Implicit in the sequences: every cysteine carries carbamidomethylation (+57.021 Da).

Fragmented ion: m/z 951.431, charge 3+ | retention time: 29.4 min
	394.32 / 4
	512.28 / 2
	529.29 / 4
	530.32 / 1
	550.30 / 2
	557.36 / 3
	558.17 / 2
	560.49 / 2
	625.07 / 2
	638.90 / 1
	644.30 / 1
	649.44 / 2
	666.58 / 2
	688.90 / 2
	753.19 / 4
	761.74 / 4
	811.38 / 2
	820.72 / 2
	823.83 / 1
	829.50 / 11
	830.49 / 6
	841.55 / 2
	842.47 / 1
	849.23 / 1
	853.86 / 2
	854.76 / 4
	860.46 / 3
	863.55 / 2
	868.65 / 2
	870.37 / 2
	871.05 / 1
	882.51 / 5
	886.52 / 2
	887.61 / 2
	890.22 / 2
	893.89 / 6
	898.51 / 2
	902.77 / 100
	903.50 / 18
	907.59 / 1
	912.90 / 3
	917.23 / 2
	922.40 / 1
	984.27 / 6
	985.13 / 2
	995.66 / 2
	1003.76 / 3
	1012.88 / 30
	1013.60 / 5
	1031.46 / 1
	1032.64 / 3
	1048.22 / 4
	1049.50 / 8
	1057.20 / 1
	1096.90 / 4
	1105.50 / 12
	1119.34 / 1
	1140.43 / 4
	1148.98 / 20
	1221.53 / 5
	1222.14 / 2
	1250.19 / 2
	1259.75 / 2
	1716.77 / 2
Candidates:
#1 [-17.0265]-QPGAGYSNAGYPGQQQQQQQQQQHGR (confidence 90%)
PTMs: cyclisation to pyroglutamate on the N-terminus | Formula: C118H174N42O42 | Share of listed intensity explained: 67% | Bond coverage: 8 of 25 | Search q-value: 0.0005 | Species: Drosophila melanogaster | Observed mass: 2851.271 Da
Labelled peaks: 394.32 b5; 529.29 a6; 557.36 b6; 666.58 b14^2; 761.74 y12^2; 811.38 b9-H2O; 829.50 b9; 830.49 b9 13C; 882.51 y24^3; 902.77 y15^2; 984.27 y16^2; 1003.76 y17-H2O^2; 1012.88 y17^2; 1032.64 b11-NH3; 1048.22 y18^2; 1049.50 b11; 1105.50 y19^2 or b21-H2O^2; 1148.98 y20^2

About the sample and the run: The biological source of the sample is Drosophila melanogaster. The digest was prepared with trypsin. The fragmentation method was CID, and the measurements were made on LTQ Orbitrap Elite. Low-resolution MS/MS; allow 0.5 m/z on fragment masses.